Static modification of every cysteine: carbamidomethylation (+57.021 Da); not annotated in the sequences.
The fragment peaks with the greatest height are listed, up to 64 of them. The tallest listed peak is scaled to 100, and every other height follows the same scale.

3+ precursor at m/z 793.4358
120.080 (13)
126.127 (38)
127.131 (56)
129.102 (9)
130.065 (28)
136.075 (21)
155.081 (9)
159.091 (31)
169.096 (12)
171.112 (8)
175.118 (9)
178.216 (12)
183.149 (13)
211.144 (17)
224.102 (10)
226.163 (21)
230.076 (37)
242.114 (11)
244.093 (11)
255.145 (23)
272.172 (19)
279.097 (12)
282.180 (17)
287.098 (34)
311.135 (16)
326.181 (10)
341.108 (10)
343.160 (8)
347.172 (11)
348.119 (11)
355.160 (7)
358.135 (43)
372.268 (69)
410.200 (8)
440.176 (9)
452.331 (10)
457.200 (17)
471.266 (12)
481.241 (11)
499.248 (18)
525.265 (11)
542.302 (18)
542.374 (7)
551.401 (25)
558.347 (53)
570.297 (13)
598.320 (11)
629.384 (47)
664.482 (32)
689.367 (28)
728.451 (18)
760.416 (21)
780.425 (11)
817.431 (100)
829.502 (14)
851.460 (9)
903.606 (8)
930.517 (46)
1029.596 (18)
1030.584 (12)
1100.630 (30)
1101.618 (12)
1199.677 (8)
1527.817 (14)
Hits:
1. NDGAVLPLAPGSSVAVIGAFAQAPR | 0.99
Modified residues: none
Molecular formula: C106H172N30O32
Mass error: +4.3 ppm
Share of listed intensity explained: 53%
Backbone bonds with an ion: 18 of 24
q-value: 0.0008
Species: Actinosynnema pretiosum
Neutral mass: 2377.286 Da
Order not shown by the fragments: N1-D2, P7-L8, P10-S13, Q22-A23
Identified fragments:
- 120.080: Imm-F
- 155.081: int. PG
- 169.096: int. AP
- 171.112: int. AV
- 175.118: y1
- 183.149: int. LP-28
- 211.144: int. LP
- 224.102: int. PGS-18
- 230.076: b2
- 242.114: int. PGS
- 244.093: int. DGA
- 255.145: y2-17
- 272.172: y2
- 282.180: int. PLA
- 287.098: b3
- 326.181: y3-17
- 341.108: b4-17
- 343.160: int. DGAV
- 347.172: int. FAQ
- 358.135: b4
- 440.176: b5-17
- 457.200: b5
- 471.266: y4
- 499.248: int. PGSSVA
- 542.302: y5
- 570.297: b6
- 689.367: y6
- 760.416: y7
- 780.425: b8
- 817.431: y8
- 851.460: b9
- 930.517: y9
- 1029.596: y10
- 1100.630: y11
- 1199.677: y12
- 1527.817: y16

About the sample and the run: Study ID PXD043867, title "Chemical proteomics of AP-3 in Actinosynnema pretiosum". Species of origin: Actinosynnema pretiosum. Experimental condition: strain: ATCC 31280; material: mycelium cell lysate; genotype: wild type; extract: photoaffinity probe pull-down, streptavidin enrichment; tmt mix: dead-YNE control probe (126) and QG-YNE AP-3 probe (127). Digestion of the proteins employed trypsin. Acquired on Orbitrap Fusion Lumos with HCD.